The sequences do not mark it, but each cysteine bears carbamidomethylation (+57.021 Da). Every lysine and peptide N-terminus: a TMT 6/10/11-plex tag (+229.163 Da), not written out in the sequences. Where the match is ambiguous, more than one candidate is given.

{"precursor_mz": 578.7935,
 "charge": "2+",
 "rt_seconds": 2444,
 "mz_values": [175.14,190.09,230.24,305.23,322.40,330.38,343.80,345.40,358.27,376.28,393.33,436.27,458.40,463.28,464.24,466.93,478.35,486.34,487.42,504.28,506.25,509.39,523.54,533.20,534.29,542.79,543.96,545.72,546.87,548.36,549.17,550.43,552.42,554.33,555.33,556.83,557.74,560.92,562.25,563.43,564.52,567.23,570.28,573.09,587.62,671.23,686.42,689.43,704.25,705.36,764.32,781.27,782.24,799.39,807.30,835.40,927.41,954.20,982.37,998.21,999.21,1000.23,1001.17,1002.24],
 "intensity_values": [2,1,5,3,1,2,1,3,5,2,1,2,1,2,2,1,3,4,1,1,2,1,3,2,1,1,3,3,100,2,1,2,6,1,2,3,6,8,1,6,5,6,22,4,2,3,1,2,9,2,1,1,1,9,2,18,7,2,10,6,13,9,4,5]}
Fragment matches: {"835.40": "b5", "982.37": "b6", "704.25": "b4", "799.39": "y6", "567.23": "y4-NH3", "358.27": "b1", "573.09": "b3", "486.34": "b2", "671.23": "y5", "305.23": "y2-NH3", "555.33": "b3-H2O", "436.27": "y3-NH3", "175.14": "y1", "705.36": "b4+i", "487.42": "b2+i"}
ID: QQSMMFR
Confidence in the match: probable
Modifications: only the fixed ones | Bond coverage: 6 of 6 | Precursor neutral mass: 1155.572 Da

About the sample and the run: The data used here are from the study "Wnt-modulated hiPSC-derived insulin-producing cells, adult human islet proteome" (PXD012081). The sample material stems from Homo sapiens. The sample: run type: fraction series; material: hiPSC-derived pancreatic endocrine cells and adult pancreatic islets (mixed in TMT pool); extract: basic pH reversed-phase peptide fraction. Cleaved with trypsin. Instrument = Orbitrap Fusion; fragmentation = CID. Fragment tolerance: 0.5 m/z.